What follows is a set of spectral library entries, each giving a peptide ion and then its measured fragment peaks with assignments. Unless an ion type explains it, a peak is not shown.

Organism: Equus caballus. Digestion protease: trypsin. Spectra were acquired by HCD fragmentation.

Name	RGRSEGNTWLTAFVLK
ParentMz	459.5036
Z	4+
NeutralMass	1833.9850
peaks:
159.092 (999) imm W; 429.713 (522) b8++; 522.753 (370) b9++; 678.419 (336) y6+; 320.160 (305) int TAF; 379.188 (287) b7++; 260.197 (244) y2+; 420.708 (204) b8-H2O++; 147.113 (164) y1+; 506.336 (137) y4+
173.092 (131) int TA; 219.149 (129) int FV-CO; 791.502 (116) y7+; 219.113 (110) int AF; 419.228 (106) int TAFV; 577.373 (103) y5+; 145.097 (98) int TA-CO; 579.296 (92) b10++; 359.267 (87) y3+; 247.144 (85) int FV
293.656 (85) b5++; 191.118 (75) int AF-CO; 318.181 (70) int AFV; 322.167 (61) b6++; 620.815 (58) b11-H2O++; 626.303 (57) b6-NH3+; 197.129 (51) int LT-H2O; 242.186 (51) y2-H2O+; 841.399 (49) b8-NH3+; 215.139 (47) int LT
514.240 (37) b9-NH3++; 187.144 (29) int LT-CO; 513.745 (29) b9-H2O++
$$$$
Confidence: 99%

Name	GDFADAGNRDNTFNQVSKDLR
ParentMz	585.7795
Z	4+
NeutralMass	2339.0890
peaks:
288.203 (999) y2+; 618.358 (438) y5+; 175.119 (304) y1+; 717.430 (229) y6+; 959.527 (201) y8+; 320.124 (127) b3+; 292.129 (120) a3+; 917.951 (87) y16++; 145.061 (87) a2+; 173.055 (77) b2+
403.229 (69) y3+; 845.482 (67) y7+; 334.140 (64) int DFA
$$$$
Confidence: 99%

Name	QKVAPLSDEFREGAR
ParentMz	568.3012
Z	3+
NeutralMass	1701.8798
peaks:
638.818 (999) y11++; 239.151 (827) b2-H2O+; 175.119 (653) y1+; 240.134 (632) b2-NH3+; 723.876 (565) y13++; 674.338 (476) y12++; 183.149 (450) int PL-CO; 432.719 (406) y7++; 368.199 (378) y6++; 1049.470 (279) y9-NH3+
303.178 (271) y3+; 1162.552 (170) y10-NH3+; 211.146 (158) int PL; 590.294 (126) y10++; 533.751 (120) y9++; 630.307 (119) y11-NH3++; 339.205 (94) b3-NH3+; 158.093 (92) y1-NH3+
$$$$
Confidence: 99%